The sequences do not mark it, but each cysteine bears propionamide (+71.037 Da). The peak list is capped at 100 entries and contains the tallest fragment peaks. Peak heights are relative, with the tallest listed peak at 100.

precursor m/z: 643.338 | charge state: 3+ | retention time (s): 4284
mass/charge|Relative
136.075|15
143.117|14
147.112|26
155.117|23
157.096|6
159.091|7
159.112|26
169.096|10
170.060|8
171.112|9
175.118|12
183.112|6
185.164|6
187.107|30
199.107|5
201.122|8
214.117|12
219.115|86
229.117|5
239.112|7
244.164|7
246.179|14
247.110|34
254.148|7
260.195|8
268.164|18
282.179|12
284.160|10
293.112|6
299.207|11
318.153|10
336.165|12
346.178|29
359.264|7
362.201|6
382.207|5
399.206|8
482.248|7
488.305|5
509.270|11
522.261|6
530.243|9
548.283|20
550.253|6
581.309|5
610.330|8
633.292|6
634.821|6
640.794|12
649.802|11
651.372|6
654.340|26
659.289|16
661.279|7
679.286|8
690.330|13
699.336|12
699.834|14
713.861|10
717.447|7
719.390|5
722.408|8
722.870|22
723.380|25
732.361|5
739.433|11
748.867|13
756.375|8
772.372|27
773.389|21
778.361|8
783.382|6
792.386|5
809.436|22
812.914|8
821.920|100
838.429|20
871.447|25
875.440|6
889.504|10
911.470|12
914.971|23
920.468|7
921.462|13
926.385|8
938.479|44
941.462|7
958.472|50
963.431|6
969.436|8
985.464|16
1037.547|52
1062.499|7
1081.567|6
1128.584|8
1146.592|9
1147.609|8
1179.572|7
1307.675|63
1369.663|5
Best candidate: VSVPTHPEAVGDASLTVVK plus a sodium ion in place of a proton (+21.982 Da), site not determined (90%)
Protein: Versican core protein (VCAN, P13611) | Position in protein: 101-119 | Precursor neutral mass: 1926.992 Da
Marked peaks:
* 147.112 = y1
* 159.112 = a2
* 169.096 = b2-H2O
* 187.107 = b2
* 246.179 = y2
* 268.164 = b3-H2O
* 284.160 = int SVP
* 318.153 = int PTH-H2O
* 336.165 = int PTH
* 509.270 = b10++
* 548.283 = y16+++
* 581.309 = y17+++
* 633.292 = int PTHPEA
* 654.340 = y13++
* 713.861 = y14-H2O++
* 717.447 = y7
* 722.870 = y14++
* 773.389 = y15++
* 783.382 = b16-H2O++
* 792.386 = b16++
* 812.914 = y16-H2O++
* 821.920 = y16++
* 871.447 = y17++
* 911.470 = y9
* 914.971 = y18++
* 1081.567 = y11
* 1307.675 = y13

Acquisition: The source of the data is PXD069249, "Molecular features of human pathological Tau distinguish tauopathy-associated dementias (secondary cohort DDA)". The sample was taken from Homo sapiens. The sample: material: brain tissue, Brodmann area 39; extract: sarkosyl-insoluble fraction; clinical group: corticobasal degeneration. Digestion protease: trypsin. Instrument: Q Exactive HF; fragmentation: HCD.